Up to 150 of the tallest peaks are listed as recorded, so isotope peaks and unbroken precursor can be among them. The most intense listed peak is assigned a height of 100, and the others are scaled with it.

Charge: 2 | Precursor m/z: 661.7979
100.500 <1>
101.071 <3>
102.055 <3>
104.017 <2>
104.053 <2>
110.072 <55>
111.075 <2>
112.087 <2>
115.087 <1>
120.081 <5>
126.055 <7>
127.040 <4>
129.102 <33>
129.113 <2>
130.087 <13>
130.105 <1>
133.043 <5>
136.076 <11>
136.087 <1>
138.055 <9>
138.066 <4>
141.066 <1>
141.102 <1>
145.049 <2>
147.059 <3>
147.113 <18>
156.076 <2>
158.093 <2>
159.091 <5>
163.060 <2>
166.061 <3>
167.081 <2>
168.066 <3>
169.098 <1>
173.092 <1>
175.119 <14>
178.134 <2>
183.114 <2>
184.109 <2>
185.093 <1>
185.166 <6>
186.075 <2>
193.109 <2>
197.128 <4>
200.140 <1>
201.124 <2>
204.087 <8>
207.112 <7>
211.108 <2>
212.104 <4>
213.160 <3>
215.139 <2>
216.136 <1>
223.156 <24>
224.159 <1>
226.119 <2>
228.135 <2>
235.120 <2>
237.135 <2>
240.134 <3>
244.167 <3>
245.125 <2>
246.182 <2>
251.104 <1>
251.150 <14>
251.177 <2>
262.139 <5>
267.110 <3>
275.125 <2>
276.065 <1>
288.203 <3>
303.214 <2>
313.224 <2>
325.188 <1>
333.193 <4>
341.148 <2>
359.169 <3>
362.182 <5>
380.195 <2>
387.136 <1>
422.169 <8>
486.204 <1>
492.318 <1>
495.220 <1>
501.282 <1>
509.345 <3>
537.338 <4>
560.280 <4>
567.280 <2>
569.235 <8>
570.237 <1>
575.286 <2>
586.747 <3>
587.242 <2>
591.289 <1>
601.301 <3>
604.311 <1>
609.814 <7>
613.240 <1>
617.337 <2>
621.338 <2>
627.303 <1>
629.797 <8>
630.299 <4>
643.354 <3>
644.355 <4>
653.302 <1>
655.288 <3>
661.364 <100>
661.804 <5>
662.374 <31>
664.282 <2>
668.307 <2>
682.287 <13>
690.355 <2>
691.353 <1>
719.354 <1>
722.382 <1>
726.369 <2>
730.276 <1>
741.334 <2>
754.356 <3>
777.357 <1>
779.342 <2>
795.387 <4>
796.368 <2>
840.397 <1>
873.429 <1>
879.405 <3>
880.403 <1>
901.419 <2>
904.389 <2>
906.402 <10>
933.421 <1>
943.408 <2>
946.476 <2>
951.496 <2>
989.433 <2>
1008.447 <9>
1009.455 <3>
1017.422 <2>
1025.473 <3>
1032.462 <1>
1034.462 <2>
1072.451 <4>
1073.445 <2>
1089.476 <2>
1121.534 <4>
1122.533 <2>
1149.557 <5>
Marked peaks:
y1 +K 147.113
y2 +D 262.139
y3 +C(cam) 422.169
y4 +F 569.235
y5 +V 668.307
y6 +Q 796.368
y7 +M(ox) 943.408
y8 +E 1072.451
b2 +HI 251.150
b3 +E 380.195
b5 +M(ox)Q 655.288
b6 +V 754.356
b7 +F 901.419
y1-H2O 129.102
y1-NH3 130.087
y6-NH3 779.342
y7-CH4SO 879.405
y8-CH4SO 1008.447
y9-CH4SO 1121.534
b3-H2O 362.182
b5-CH4SO 591.289
b6-CH4SO 690.355
a2 223.156
a7 873.429
precursor-CH4SO^2 629.797
immonium Q 101.071
immonium E 102.055
immonium M 104.053
immonium H 110.072
immonium F 120.081
immonium C(cam) 133.043
immonium H M+1 111.075
y1-H2O M+1 130.105
a2 M+1 224.159
y4 M+1 570.237
precursor-CH4SO^2 M+1 630.299
b6-CH4SO M+1 691.353
y7-CH4SO M+1 880.403
y8-CH4SO M+1 1009.455
y8 M+1 1073.445
y9-CH4SO M+1 1122.533
Best hit: HIEM(ox)QVFC(cam)DK, probability 99%
Molecular formula: C56H87N15O18S2
Theoretical neutral mass: 1321.5795 Da
Precursor mass error: +1.3 ppm
Intensity explained: 38%
Cleavages seen: 8 of 9
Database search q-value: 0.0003
Order taken from the database: H1-I2

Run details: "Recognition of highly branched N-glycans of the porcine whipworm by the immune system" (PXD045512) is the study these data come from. The sample analysed here came from Trichuris suis. Proteins were subjected to digestion with trypsin. Measured on Q Exactive.